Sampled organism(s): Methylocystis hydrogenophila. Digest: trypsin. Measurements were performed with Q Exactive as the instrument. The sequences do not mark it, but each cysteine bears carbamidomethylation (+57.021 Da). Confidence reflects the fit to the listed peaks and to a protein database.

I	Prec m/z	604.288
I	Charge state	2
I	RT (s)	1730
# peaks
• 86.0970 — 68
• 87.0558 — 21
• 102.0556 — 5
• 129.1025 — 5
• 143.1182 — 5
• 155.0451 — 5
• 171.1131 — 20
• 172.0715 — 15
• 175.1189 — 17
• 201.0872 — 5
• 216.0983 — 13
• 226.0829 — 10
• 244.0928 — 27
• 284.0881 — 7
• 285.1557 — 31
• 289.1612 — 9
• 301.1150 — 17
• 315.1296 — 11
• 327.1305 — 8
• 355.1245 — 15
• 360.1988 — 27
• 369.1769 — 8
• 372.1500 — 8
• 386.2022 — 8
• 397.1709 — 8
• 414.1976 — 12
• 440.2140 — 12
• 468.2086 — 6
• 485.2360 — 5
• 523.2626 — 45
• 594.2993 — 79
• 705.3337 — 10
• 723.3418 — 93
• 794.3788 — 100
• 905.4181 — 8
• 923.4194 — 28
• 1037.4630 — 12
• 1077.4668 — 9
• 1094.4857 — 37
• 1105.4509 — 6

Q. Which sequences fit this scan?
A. LGNEAEAYANR
ID confidence: 0.99
Alternatives: none

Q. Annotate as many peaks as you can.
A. 86.0970 imm(L/I), 87.0558 imm(N), 102.0556 imm(E), 143.1182 a(2), 171.1131 b(2), 172.0715 internal-GN, 175.1189 y(1), 201.0872 internal-EA, 216.0983 internal-NE-CO, 226.0829 internal-NE-H2O, 244.0928 internal-NE, 285.1557 b(3), 289.1612 y(2), 301.1150 internal-GNE, 315.1296 internal-NEA, 360.1988 y(3), 372.1500 internal-GNEA, 386.2022 a(4), 397.1709 b(4)-NH3, 414.1976 b(4), 468.2086 b(5)-NH3, 485.2360 b(5), 523.2626 y(4), 594.2993 y(5), 705.3337 y(6)-H2O, 723.3418 y(6), 794.3788 y(7), 905.4181 y(8)-H2O, 923.4194 y(8), 1037.4630 y(9), 1077.4668 y(10)-NH3, 1094.4857 y(10)

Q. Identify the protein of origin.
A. Protein HflK (LMG27198_26020, A0A9W6GVF1, Methylocystis echinoides), residues 271 to 281 (shared; other genes: 1).

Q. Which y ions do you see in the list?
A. y1, y2, y3, y4, y5, y6, y7, y8, y9 and y10.

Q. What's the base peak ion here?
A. The ion observed at m/z 794.3788 is y(7). It represents the last 7 residues (AEAYANR), charge 1+.

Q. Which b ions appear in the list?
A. b2, b3, b4 and b5.